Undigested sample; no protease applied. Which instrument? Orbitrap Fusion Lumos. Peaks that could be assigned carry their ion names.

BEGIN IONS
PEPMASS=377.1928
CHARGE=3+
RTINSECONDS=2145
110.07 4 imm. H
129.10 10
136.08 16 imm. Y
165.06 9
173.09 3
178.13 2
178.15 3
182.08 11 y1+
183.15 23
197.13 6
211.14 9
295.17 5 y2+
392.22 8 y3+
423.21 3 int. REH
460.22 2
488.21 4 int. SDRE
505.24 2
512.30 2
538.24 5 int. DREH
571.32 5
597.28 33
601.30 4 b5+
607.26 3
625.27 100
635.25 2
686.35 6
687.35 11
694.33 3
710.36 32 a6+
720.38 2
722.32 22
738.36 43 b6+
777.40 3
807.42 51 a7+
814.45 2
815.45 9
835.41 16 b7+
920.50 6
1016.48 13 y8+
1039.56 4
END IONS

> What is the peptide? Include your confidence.
LSDREHPLY (firm, 99%)

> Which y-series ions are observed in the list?
y1, y2, y3 and y8.